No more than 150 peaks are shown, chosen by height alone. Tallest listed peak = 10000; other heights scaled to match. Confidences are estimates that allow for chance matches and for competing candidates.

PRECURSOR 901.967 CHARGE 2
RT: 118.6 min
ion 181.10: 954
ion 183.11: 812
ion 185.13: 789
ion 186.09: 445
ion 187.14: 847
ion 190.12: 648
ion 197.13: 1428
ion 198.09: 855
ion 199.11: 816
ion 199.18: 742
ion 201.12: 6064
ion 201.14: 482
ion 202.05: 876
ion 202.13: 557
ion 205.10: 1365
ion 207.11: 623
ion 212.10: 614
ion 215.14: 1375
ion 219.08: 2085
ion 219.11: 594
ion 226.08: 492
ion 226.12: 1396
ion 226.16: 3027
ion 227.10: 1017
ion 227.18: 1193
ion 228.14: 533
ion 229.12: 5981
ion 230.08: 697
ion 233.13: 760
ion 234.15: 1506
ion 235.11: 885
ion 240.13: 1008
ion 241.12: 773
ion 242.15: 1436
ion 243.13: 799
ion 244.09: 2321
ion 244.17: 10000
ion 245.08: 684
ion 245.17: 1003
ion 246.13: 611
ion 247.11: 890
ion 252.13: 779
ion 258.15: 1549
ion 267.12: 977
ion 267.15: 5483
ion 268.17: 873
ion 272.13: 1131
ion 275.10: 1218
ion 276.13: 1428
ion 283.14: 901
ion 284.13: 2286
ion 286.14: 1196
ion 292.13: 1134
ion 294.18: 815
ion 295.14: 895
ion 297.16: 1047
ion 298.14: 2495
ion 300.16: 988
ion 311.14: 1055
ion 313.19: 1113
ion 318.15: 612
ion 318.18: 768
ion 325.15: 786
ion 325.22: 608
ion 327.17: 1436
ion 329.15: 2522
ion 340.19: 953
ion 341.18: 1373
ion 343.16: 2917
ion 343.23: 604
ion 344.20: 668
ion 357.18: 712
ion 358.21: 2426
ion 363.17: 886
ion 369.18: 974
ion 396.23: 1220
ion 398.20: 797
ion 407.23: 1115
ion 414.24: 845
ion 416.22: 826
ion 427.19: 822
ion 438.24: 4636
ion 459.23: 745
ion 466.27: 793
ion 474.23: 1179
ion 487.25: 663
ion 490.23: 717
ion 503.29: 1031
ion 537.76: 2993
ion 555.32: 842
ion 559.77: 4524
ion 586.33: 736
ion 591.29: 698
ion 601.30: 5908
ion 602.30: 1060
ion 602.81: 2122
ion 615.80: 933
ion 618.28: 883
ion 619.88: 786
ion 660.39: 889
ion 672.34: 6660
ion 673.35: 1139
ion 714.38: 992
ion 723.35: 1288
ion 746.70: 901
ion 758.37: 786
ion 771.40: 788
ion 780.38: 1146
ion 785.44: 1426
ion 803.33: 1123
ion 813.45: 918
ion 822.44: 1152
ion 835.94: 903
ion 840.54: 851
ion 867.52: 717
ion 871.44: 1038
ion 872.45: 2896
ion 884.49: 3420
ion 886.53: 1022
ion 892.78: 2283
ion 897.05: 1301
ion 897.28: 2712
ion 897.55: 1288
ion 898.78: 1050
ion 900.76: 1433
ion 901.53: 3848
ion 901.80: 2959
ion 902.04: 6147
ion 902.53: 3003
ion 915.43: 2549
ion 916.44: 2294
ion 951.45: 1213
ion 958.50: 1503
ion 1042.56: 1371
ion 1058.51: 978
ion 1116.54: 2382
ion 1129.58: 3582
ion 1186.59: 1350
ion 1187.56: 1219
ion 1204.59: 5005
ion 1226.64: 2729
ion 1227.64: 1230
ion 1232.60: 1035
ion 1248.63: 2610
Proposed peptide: GDLGFALSGISIAYGFSK
Confidence: near certain, 99%
Modifications: none
Formula: C84H127N19O25
Calculated mass: 1801.9251 Da
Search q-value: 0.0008
Measured neutral mass: 1801.919 Da
Order not shown by the fragments: G1-L3, A6-L7, G9-I10, S11-I12, G15-F16, S17-K18
Ions assigned:
672.34,y6
601.30,y5
438.24,y4
1129.58,y11
343.16,b4
872.45,y8
258.15,a3
234.15,y2
1042.56,y10
286.14,b3
673.35,y6 iso1
602.30,y5 iso1
325.15,b4-H2O
490.23,b5

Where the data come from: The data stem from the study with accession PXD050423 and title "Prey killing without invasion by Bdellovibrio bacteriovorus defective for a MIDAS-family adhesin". Sample details: organism: Escherichia coli prey with Bdellovibrio bacteriovorus predator; strain: B. bacteriovorus HD100 Δbd0875 on E. coli S17-1; material: empty bdelloplasts enriched by Percoll gradient; genotype: predator deletion of bd0875 (MIDAS adhesin). The protease used was trypsin. Run on Q Exactive, fragmented with HCD.